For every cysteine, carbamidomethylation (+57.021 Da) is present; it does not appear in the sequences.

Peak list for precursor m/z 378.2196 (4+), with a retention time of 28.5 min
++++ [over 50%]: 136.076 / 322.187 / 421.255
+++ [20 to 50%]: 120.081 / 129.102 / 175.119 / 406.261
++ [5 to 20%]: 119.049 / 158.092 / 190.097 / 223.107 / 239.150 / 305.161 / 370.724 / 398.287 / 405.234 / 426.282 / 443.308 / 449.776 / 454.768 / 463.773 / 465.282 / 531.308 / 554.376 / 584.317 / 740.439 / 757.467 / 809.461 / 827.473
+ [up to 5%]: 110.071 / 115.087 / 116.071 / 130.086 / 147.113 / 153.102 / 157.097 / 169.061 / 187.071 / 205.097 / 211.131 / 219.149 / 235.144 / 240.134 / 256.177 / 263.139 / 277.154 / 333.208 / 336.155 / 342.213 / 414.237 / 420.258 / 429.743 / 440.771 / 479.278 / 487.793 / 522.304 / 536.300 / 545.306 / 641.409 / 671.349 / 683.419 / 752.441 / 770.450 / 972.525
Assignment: VRGLKEGVSYVFR - near certain, 99%
Mods: none
Formula: C69H112N20O18
Explained intensity: 71%
Protein's organism: Homo sapiens
Precursor neutral mass: 1508.849 Da
Peak identities: [(120.081, "b2-17(2+)"), (129.102, "internal GV-28"), (136.076, "immonium Y"), (157.097, "internal GV"), (158.092, "y1-17"), (169.061, "internal EG-18"), (175.119, "y1"), (187.071, "internal EG"), (211.131, "y3(2+)"), (235.144, "internal YV-28"), (239.150, "b2-17"), (256.177, "b2"), (263.139, "internal YV"), (305.161, "y2-17"), (322.187, "y2"), (333.208, "b6-18(2+)"), (342.213, "b6(2+)"), (370.724, "b7(2+)"), (398.287, "a4"), (414.237, "internal KEGV"), (420.258, "b8(2+)"), (421.255, "y3"), (426.282, "b4"), (454.768, "b9-18(2+)"), (463.773, "b9(2+)"), (536.300, "b10-18(2+)"), (545.306, "b10(2+)"), (554.376, "b5"), (584.317, "y4"), (671.349, "y5"), (683.419, "b6"), (740.439, "b7")]

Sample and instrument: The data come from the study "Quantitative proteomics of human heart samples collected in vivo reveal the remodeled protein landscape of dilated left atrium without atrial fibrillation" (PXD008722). The sample is from Homo sapiens. Conditions of this sample: material: right atrium biopsy; clinical group: mitral valve regurgitation; fraction: 6. Digestion of the proteins employed trypsin. Instrument = Q Exactive; fragmentation = HCD.